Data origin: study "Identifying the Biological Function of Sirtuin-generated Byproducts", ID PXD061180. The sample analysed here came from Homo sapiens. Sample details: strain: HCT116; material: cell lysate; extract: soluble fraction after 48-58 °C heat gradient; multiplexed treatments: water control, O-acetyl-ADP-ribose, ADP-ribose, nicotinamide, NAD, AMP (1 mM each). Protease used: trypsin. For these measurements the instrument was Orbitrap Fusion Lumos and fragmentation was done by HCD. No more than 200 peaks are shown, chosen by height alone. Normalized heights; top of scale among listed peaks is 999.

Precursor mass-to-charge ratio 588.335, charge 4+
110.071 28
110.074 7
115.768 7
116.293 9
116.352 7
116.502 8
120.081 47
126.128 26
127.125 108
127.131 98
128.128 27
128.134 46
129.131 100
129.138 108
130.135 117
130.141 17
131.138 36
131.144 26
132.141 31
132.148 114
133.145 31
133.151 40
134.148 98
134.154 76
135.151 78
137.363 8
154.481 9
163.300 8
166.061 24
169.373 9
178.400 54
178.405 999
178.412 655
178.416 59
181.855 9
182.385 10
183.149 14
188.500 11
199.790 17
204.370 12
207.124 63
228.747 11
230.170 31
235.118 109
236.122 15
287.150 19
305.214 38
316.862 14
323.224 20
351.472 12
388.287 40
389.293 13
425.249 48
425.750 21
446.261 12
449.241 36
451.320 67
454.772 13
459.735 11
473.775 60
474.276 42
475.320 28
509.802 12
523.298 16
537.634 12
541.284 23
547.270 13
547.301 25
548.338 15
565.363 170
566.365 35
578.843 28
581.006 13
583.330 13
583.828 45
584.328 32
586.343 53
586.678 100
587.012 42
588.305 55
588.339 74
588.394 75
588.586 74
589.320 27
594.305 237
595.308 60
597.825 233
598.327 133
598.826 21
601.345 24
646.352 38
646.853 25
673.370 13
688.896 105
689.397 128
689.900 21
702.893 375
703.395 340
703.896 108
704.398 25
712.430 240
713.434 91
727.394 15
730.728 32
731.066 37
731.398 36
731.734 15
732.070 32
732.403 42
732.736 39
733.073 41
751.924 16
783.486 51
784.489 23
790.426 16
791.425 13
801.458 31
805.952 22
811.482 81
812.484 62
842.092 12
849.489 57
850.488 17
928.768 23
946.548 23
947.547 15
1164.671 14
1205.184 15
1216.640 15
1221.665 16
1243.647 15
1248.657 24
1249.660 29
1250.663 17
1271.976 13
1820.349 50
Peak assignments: 451.320 = y(1), 565.363 = y(2), 712.430 = y(3), 849.489 = y(4), 425.249 = y(4)++, 946.548 = y(5), 473.775 = y(5)++, 578.843 = y(7)++, 586.343 = y(12)+++, 594.305 = b(3), 449.241 = b(5)++, 541.284 = b(7)++, 597.825 = b(8)++, 646.352 = b(9)++, 702.893 = b(10)++, 548.338 = y(2)-NH3, 583.828 = p-H2O++++, 110.071 = H immonium, 120.081 = F immonium, 305.214 = intact tag, 126.128 = reporter ion, 127.125 = reporter ion, 127.131 = reporter ion, 128.128 = reporter ion, 128.134 = reporter ion, 129.131 = reporter ion, 129.138 = reporter ion, 130.135 = reporter ion, 130.141 = reporter ion, 131.138 = reporter ion, 131.144 = reporter ion, 132.141 = reporter ion, 132.148 = reporter ion, 133.145 = reporter ion, 133.151 = reporter ion, 134.148 = reporter ion, 134.154 = reporter ion, 135.151 = reporter ion, 425.750 = y(4)++ M+1, 474.276 = y(5)++ M+1, 566.365 = y(2) M+1, 586.678 = y(12)+++ M+1, 587.012 = y(12)+++ M+2, 595.308 = b(3) M+1, 598.327 = b(8)++ M+1, 598.826 = b(8)++ M+2, 646.853 = b(9)++ M+1, 703.395 = b(10)++ M+1, 703.896 = b(10)++ M+2, 704.398 = b(10)++ M+3, 713.434 = y(3) M+1, 850.488 = y(4) M+1, 947.547 = y(5) M+1
Sequences that fit: {"[+304.2071]-SSDFRPSLPLPHFNK[+304.2071]": 0.99}
Modified residues: a TMTpro tag on the N-terminus and a TMTpro tag on K15; Formula: C96[13C]14H170N24[15N]4O28; Theoretical neutral mass: 2349.3090 Da; Intensity explained: 51%; Backbone bonds with an ion: 10 of 14; Protein match: WD repeat-containing protein 18 (WDR18, Q9BV38); Termini: one end was not made by the enzyme